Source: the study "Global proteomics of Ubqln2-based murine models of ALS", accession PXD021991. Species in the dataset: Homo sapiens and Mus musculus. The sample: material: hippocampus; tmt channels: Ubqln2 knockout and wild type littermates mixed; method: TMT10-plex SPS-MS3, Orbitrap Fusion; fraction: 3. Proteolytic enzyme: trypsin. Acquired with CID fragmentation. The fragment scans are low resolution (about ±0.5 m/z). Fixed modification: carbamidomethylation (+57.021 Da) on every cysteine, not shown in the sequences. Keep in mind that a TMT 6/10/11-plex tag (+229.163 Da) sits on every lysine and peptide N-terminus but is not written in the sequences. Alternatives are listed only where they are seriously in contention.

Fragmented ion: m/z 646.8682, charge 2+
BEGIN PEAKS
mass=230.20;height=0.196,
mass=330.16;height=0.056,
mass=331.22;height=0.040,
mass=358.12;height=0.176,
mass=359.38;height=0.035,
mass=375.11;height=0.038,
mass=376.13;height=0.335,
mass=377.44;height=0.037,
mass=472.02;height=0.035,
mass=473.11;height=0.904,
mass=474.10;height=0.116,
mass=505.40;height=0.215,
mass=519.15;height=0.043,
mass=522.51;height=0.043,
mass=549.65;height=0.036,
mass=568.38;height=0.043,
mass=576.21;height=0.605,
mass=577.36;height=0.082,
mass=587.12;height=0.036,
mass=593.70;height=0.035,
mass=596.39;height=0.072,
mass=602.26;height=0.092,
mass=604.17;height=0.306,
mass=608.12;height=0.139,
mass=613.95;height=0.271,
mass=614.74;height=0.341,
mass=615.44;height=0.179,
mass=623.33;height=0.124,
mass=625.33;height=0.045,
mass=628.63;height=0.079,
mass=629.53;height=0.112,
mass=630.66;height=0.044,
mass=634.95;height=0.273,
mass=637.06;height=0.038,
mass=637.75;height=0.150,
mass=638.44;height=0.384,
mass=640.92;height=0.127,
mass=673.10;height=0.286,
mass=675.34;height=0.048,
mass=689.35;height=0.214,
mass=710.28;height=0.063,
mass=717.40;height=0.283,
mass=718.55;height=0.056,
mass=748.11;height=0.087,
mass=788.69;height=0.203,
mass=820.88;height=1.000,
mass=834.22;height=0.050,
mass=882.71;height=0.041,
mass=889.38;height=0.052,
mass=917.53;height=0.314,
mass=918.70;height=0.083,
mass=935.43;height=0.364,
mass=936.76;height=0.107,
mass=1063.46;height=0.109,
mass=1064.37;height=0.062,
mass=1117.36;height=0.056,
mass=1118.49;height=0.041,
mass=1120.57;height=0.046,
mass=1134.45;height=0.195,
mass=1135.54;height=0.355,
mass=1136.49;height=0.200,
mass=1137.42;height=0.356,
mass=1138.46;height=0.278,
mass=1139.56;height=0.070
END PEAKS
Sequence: QDMLAEK, very strong, 99%
Molecular formula: C50[13C]8H99N11[15N]2O17S
Precursor mass error: +0.5 ppm
Matched intensity: 39%
Cleavages seen: 6 of 6
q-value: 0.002
Precursor neutral mass: 1291.722 Da
Marked peaks: {"330.16": "a1", "358.12": "b1", "376.13": "y1", "473.11": "b2", "474.10": "b2 13C", "505.40": "y2", "576.21": "y3 or a3", "587.12": "b3-17", "604.17": "b3", "637.75": "prec-18(2+)", "689.35": "y4", "717.40": "b4", "718.55": "b4 13C", "889.38": "a6", "917.53": "b6", "918.70": "b6 13C", "935.43": "y6"}